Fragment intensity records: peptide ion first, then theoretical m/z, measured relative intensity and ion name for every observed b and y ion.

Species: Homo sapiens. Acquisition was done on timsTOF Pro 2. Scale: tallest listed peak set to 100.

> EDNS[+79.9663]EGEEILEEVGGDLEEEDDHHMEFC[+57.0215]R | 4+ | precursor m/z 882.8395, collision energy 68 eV
    175.119|12 y1
    245.077|9 b2
    335.150|25 y2
    359.120|11 b3
    440.184|9 y6++
    482.218|36 y3
    508.713|12 y7++
    526.118|11 b4
    566.227|13 y8++
    611.261|21 y4
    623.740|17 y9++
    655.161|10 b5
    688.261|14 y10++
    712.182|9 b6
    742.301|47 y5
    752.783|17 y11++
    817.304|16 y12++
    841.225|11 b7
    873.846|31 y13++
    879.360|22 y6
    931.359|17 y14++
    959.870|31 y15++
    970.267|21 b8
    988.381|100 y16++
    1016.419|21 y7
    1037.915|33 y17++
    1083.351|5 b9
    1102.436|29 y18++
    1131.446|12 y8
    1166.958|2 y19++
    1196.435|5 b10
    1223.500|2 y20++
    1246.473|8 y9
    1325.478|2 b11
    1325.495|6 b23++
    1375.515|11 y10
    1409.084|11 y23++
    1454.521|14 b12
    1504.558|24 y11
    1610.610|4 b14
    1633.601|2 y12
    1746.685|4 y13
    1975.755|4 y16

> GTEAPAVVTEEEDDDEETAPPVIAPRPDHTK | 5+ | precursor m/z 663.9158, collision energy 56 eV
    248.160|52 y2
    288.119|42 b3
    359.156|22 b4
    385.219|17 y3
    456.209|25 b5
    500.246|20 y4
    527.246|17 b6
    567.325|17 y10++
    597.299|14 y5
    615.851|35 y11++
    626.314|25 b7
    664.378|100 y12++
    699.896|24 y13++
    725.383|30 b8
    750.420|16 y14++
    753.400|26 y6
    814.941|20 y15++
    826.430|17 b9
    850.453|20 y7
    921.490|46 y8
    936.976|24 y17++
    1034.574|12 y9
    1084.516|4 b11
    1133.643|21 y10
    1230.695|19 y11
    1327.748|3 y12
    1398.785|12 y13
    1499.833|11 y14
    1872.945|3 y17

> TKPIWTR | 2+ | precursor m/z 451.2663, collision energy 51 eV
    175.119|9 y1
    230.150|16 b2
    276.167|17 y2
    462.246|61 y3
    575.330|45 y4
    672.383|100 y5
    800.478|12 y6

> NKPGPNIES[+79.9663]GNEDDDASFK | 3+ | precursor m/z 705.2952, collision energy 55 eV
    243.145|61 b2
    294.181|39 y2
    361.203|82 b7++
    381.213|45 y3
    397.219|52 b4
    452.250|57 y4
    567.277|62 y5
    608.315|44 b6
    659.277|20 b12++
    682.304|58 y6
    721.399|37 b7
    774.304|60 b14++
    797.331|100 y7
    850.442|21 b8
    859.333|21 y15++
    926.374|47 y8
    936.370|43 y17++
    1040.417|8 y9
    1097.438|54 y10
    1188.505|24 b11
    1264.437|36 y11

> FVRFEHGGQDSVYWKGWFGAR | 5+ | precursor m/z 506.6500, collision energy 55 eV
    175.119|36 y1
    247.144|33 b2
    303.178|78 y3
    403.245|69 b3
    408.711|39 b6++
    437.222|45 b7++
    450.246|100 y4
    529.762|65 b9++
    550.314|35 b4
    587.275|39 b10++
    636.325|69 y5
    679.356|81 b5
    693.347|38 y6
    736.359|30 y12++
    800.389|28 y13++
    816.415|25 b6
    821.442|83 y7
    873.437|27 b7
    930.458|30 b8
    947.455|26 b16++
    1007.521|22 y8

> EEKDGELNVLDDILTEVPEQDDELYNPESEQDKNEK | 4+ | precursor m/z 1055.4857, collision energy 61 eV
    259.092|42 b2
    387.187|40 b3
    390.198|61 y3
    458.206|46 b8++
    502.214|45 b4
    507.741|54 b9++
    518.293|50 y4
    559.236|11 b5
    602.278|29 y10++
    621.796|44 b11++
    633.320|30 y5
    659.299|26 y11++
    679.310|61 b12++
    688.278|25 b6
    735.852|98 b13++
    740.831|39 y12++
    761.379|26 y6
    792.394|37 b14++
    797.373|48 y13++
    801.362|49 b7
    842.917|5 b15++
    861.894|28 y14++
    890.421|28 y7
    907.439|36 b16++
    915.405|35 b8
    956.973|37 b17++
    976.921|69 y16++
    977.453|8 y8
    1014.474|24 b9
    1105.472|29 y18++
    1106.496|24 y9
    1127.558|24 b10
    1153.998|100 y19++
    1203.533|55 y20++
    1203.549|39 y10
    1242.585|11 b11
    1249.077|13 b22++
    1268.054|45 y21++
    1313.598|10 b23++
    1317.592|12 y11
    1318.578|31 y22++
    1357.612|18 b12
    1375.120|35 y23++
    1431.662|30 y24++
    1470.696|37 b13
    1480.655|18 y12
    1546.689|25 y26++
    1583.780|11 b14
    1593.739|18 y13
    1603.231|21 y27++
    1722.782|5 y14
    1837.809|12 y15
    1912.939|25 b17

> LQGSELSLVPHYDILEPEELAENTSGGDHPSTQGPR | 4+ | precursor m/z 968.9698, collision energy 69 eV
    242.150|70 b2
    272.172|49 y2
    299.171|100 b3
    329.193|45 y3
    386.203|88 b4
    440.225|52 y8++
    457.252|23 y4
    515.246|76 b5
    598.276|54 y12++
    628.330|11 b6
    645.331|98 y6
    715.362|88 b7
    720.362|94 b13++
    742.384|98 y7
    805.861|71 y16++
    828.446|48 b8
    862.403|47 y17++
    879.443|42 y8
    897.967|73 b16++
    994.470|16 y9
    1039.972|69 y20++
    1051.492|54 y10
    1108.513|34 y11
    1161.036|28 y22++
    1195.545|13 y12
    1217.578|30 y23++
    1296.593|12 y13
    1356.623|86 y25++
    1410.636|42 y14
    1439.717|29 b13
    1473.679|65 y27++
    1539.678|30 y15
    1552.801|65 b14
    1772.839|34 b33++
    1794.927|27 b16
    1849.876|12 b35++
    1852.842|40 y18

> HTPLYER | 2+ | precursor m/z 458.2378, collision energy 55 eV
    175.119|65 y1
    239.114|43 b2
    304.162|41 y2
    449.251|25 b4
    467.225|64 y3
    580.309|52 y4
    677.362|100 y5
    778.409|60 y6

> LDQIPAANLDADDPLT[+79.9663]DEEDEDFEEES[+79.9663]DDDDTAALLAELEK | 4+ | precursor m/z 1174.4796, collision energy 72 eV
    229.118|50 b2
    276.155|51 y2
    357.177|88 b3
    389.239|47 y3
    470.261|34 b4
    518.282|50 y4
    567.314|41 b5
    589.319|100 y5
    638.351|25 b6
    702.403|56 y6
    709.388|31 b7
    759.862|56 y14++
    815.487|39 y7
    823.431|53 b8
    886.524|58 y8
    936.515|50 b9
    957.562|47 y9
    1051.542|50 b10
    1058.609|30 y10
    1110.459|26 y19++
    1122.579|16 b11
    1173.636|28 y11
    1237.606|21 b12
    1288.663|22 y12
    1290.008|37 y22++
    1403.690|42 y13
    1518.717|34 y14
    1943.801|23 y17

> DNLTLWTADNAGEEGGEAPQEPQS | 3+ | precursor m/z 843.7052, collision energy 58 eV
    230.077|97 b2
    234.108|35 y2
    331.161|100 y3
    343.161|38 b3
    444.209|36 b4
    460.204|20 y4
    557.293|55 b5
    588.262|40 y5
    685.315|98 y6
    743.372|47 b6
    756.352|45 y7
    844.420|27 b7
    885.395|33 y8
    915.457|32 b8
    942.416|37 y9
    999.438|34 y10
    1030.484|6 b9
    1128.480|24 y11
    1215.564|5 b11
    1272.585|13 b12
    1314.544|14 y13
    1401.628|27 b13
    1587.692|20 b15
    1844.793|24 b18

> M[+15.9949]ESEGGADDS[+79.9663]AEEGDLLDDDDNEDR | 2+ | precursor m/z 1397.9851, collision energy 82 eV
    277.085|32 b2
    290.146|27 y2
    364.117|77 b3
    419.188|22 y3
    493.160|20 b4
    533.231|78 y4
    550.181|11 b5
    607.203|20 b6
    648.258|100 y5
    678.240|29 b7
    763.285|56 y6
    793.267|29 b8
    878.312|25 y7
    908.294|18 b9
    993.339|46 y8
    1075.292|16 b10
    1106.423|43 y9
    1146.329|19 b11
    1219.507|26 y10
    1275.372|8 b12
    1334.534|19 y11
    1391.556|15 y12
    1404.414|4 b13
    1461.436|5 b14
    1520.598|19 y13
    1576.463|26 b15
    1649.641|4 y14
    1689.547|4 b16
    1720.678|12 y15
    1887.676|19 y16

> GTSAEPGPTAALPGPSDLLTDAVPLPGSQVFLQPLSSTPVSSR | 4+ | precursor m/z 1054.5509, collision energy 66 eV
    246.108|45 b3
    262.151|50 y2
    317.146|23 b4
    446.188|91 b5
    467.254|51 y9++
    515.780|85 y10++
    543.241|66 b6
    545.304|46 y5
    579.809|67 y11++
    600.262|64 b7
    636.351|55 y12++
    646.352|57 y6
    697.315|75 b8
    733.384|37 y7
    798.363|27 b9
    820.416|28 y8
    823.449|57 y15++
    869.400|65 b10
    933.500|54 y9
    940.437|65 b11
    944.002|28 y18++
    1030.553|100 y10
    1049.071|85 y20++
    1053.521|64 b12
    1098.605|87 y21++
    1150.574|32 b13
    1158.611|45 y11
    1207.595|37 b14
    1242.161|9 y24++
    1271.695|27 y12
    1418.764|21 y13
    1506.707|9 b17
    1517.832|58 y14
    1619.791|19 b18
    1673.898|31 y33++
    1732.875|28 b19
    1833.923|37 b20
    1886.997|30 y18

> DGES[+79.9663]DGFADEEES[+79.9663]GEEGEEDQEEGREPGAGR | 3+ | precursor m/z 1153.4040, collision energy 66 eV
    232.140|66 y2
    302.098|40 b3
    400.212|60 y8++
    457.252|60 y5
    464.733|63 y9++
    469.097|46 b4
    529.255|59 y10++
    584.124|66 b5
    586.294|58 y6
    593.284|100 y11++
    641.145|18 b6
    650.797|81 y12++
    715.319|82 y13++
    742.395|23 y7
    779.840|67 y14++
    788.213|35 b7
    799.417|33 y8
    808.351|55 y15++
    859.251|44 b8
    872.872|65 y16++
    928.460|15 y9
    937.393|59 y17++
    965.904|29 y18++
    974.278|51 b9
    1049.403|27 y19++
    1185.561|54 y11
    1232.363|33 b11
    1300.481|36 y23++
    1335.999|41 y24++
    1409.533|41 y25++
    1438.044|31 y26++
    1495.558|41 y27++
    1501.480|41 b26++